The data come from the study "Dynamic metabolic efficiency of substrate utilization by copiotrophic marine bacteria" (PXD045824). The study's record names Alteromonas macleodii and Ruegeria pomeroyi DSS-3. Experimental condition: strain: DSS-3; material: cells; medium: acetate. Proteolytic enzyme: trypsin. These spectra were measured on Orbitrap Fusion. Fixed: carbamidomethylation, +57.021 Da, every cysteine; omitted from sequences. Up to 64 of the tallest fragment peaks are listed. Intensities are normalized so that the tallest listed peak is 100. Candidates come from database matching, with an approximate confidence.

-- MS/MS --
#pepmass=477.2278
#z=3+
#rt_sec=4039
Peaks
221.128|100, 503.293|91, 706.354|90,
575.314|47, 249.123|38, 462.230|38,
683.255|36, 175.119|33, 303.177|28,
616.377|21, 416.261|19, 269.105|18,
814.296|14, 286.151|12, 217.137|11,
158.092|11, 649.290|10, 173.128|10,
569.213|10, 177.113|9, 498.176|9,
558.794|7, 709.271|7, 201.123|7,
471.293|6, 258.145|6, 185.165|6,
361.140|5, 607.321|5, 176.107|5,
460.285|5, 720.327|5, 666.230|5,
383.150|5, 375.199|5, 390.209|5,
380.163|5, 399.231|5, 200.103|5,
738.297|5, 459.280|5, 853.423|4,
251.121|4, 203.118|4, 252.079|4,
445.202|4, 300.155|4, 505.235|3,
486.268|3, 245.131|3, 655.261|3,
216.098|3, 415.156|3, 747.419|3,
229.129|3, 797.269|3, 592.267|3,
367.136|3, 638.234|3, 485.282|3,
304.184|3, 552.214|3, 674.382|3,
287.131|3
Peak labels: y1 (175.119), y3 (303.177), y4 (416.261), y5 (503.293), y6 (616.377), y7 (747.419), b2 (269.105), b3 (383.150), b4 (498.176), b5 (569.213), b6 (683.255), b7 (814.296), y1-NH3 (158.092), y2-NH3 (229.129), y3-NH3 (286.151), y4-NH3 (399.231), y5-H2O (485.282), y5-NH3 (486.268), b6-NH3 (666.230), b7-NH3 (797.269), a6 (655.261), internal SLG (258.145), internal HND (367.136), internal NDAN (415.156)
Proposed sequence: MHNDANMLSLGAR (leaning); MHNDANMLSIGAR (doubtful)
Observed mass: 1428.662 Da